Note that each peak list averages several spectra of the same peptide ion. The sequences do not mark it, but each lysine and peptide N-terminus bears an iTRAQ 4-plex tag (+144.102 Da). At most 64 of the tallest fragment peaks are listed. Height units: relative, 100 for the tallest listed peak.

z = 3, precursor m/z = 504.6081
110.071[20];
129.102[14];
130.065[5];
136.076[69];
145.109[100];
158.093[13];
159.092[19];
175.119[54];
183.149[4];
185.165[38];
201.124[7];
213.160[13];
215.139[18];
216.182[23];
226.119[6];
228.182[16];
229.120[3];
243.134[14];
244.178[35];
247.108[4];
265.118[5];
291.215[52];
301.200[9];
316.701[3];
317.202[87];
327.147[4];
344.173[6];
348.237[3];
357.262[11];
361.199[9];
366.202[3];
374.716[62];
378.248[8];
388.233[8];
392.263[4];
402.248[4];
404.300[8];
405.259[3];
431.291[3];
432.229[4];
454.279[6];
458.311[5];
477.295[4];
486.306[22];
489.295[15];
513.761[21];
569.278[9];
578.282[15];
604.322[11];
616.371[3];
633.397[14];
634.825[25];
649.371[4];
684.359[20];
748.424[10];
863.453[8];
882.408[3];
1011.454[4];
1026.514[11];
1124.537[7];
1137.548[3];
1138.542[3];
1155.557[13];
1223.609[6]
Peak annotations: 136.076 [immonium Y], 145.109 [cleaved tag], 158.093 [y1-NH3], 159.092 [immonium W], 175.119 [y1], 215.139 [internal IE-CO], 216.182 [a1], 243.134 [internal IE], 244.178 [b1], 317.202 [y3^2], 344.173 [y2-NH3], 357.262 [b2], 361.199 [y2], 366.202 [y4-NH3^2], 374.716 [y4^2], 388.233 [internal DK], 432.229 [y5^2], 458.311 [a3], 486.306 [b3], 513.761 [y6^2], 569.278 [y7-H2O^2], 578.282 [y7^2], 616.371 [y3-NH3], 633.397 [y3], 634.825 [y8^2], 649.371 [b4], 748.424 [y4], 863.453 [y5], 1026.514 [y6], 1137.548 [y7-H2O], 1138.542 [y7-H2O 13C], 1155.557 [y7]
Best candidate: VIEYDDKWR (99%)
Modifications: only the fixed ones | Molecular formula: C64[13C]6H106N16[15N]2O19 | Monoisotopic mass: 1510.8024 Da | Explained intensity: 69% | Cleavages seen: 8 of 8

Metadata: Source species: Plasmodium falciparum. Dissociation method: HCD.